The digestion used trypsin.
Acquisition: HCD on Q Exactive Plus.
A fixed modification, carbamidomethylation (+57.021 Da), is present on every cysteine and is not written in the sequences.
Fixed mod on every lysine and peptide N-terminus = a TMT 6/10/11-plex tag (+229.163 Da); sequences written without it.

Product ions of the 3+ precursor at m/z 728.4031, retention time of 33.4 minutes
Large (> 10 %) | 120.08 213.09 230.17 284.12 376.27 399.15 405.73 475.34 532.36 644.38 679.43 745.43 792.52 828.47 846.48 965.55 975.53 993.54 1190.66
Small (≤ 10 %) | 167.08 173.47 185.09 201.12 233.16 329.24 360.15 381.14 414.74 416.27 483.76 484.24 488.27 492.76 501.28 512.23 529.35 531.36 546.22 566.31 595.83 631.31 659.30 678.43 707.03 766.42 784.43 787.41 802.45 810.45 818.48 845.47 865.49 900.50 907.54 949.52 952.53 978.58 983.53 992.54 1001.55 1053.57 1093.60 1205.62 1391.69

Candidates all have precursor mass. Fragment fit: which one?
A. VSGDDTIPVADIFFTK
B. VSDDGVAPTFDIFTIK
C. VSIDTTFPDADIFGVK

Choose C, VSIDTTFPDADIFGVK. The b and y ions that match come to 3 for A, 3 for B and 19 for C.

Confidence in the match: secure, 99%
Fragment matches:
| m/z | ion |
|---|---|
| 376.27 | y1 |
| 475.34 | y2 |
| 532.36 | y3 |
| 679.43 | y4 |
| 792.52 | y5 |
| 907.54 | y6 |
| 978.58 | y7 |
| 1093.60 | y8 |
| 1190.66 | y9 |
| 595.83 | y9++ |
| 329.24 | b1 |
| 416.27 | b2 |
| 529.35 | b3 |
| 644.38 | b4 |
| 745.43 | b5 |
| 846.48 | b6 |
| 993.54 | b7 |
| 1205.62 | b9 |
| 1391.69 | b11 |
| 828.47 | b6-H2O |
| 975.53 | b7-H2O |
| 818.48 | a6 |
| 965.55 | a7 |
| 185.09 | int PD-CO |
| 201.12 | int SI |
| 213.09 | int PD |
| 284.12 | int PDA |
| 360.15 | int FPD |
| 399.15 | int PDAD |
| 512.23 | int PDADI |
| 659.30 | int PDADIF |
| 120.08 | Imm-F |
| 230.17 | tag ion |